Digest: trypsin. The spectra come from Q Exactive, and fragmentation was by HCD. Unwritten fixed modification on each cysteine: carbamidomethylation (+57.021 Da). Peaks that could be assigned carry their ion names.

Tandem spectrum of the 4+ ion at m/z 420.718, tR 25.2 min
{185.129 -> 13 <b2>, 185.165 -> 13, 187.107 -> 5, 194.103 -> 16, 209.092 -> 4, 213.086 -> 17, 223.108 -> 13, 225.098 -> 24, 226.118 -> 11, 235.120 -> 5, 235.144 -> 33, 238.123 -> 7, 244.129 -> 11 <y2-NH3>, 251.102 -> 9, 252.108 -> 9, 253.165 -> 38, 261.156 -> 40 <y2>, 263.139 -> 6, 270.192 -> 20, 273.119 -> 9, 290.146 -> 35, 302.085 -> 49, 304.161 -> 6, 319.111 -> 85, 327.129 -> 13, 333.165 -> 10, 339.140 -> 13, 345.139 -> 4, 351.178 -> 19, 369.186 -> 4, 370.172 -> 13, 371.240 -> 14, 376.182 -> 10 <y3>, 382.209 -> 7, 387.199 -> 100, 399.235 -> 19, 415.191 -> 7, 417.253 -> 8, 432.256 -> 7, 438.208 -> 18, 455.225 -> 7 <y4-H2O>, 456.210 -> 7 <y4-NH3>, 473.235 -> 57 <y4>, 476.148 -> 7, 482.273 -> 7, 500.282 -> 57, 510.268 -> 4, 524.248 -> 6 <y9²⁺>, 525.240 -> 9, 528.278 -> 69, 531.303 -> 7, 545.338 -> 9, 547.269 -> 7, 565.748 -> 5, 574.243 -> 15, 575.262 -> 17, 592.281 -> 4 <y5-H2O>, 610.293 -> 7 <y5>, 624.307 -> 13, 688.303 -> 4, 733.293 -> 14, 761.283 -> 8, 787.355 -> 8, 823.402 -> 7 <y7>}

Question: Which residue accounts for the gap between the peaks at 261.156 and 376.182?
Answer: A residue mass of 115.027, that of aspartate (D), matches the observed gap of 115.026.

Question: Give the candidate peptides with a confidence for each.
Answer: ALVYSVSHNVHPDNK
ID confidence: near certain, 99%
Alternatives: -

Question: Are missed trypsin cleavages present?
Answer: Missed cleavages: none.